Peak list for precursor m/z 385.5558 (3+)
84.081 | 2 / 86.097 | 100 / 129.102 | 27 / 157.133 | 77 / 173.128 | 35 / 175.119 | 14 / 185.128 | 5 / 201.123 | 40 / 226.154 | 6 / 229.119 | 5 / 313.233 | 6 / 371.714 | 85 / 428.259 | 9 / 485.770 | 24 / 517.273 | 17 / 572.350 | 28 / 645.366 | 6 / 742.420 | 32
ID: AIDLPKEVNR - very high
Modifications: none
Monoisotopic mass: 1153.6455 Da
Explained intensity: 81%
Cleavages seen: 6 of 9
Protein match: Protein HflC (hflC, Q88DD6)
Location: 170-179
Species: Pseudomonas putida
Measured neutral mass: 1153.646 Da
Order not fixed by the main ion series: A1-I2, E7-N9
Matched peaks: immonium K-NH3 (84.081), immonium L/I (86.097), a2 (157.133), y1 (175.119), b2 (185.128), int(ID-CO) (201.123), int(PK) (226.154), int(ID) (229.119), y6++ (371.714), y7++ (428.259), y8++ (485.770), y4 (517.273), y5 (645.366), y6 (742.420)

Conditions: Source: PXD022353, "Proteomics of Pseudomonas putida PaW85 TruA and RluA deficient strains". Sample: Pseudomonas putida KT2440. Sample conditions: strain: PaW85 (KT2440 isogenic); material: whole cells; genotype: wild type; medium: M9 glucose + casamino acids; time: mid-log phase. The protein sample was treated with trypsin for digestion. Measurements were performed with LTQ Orbitrap XL as the instrument.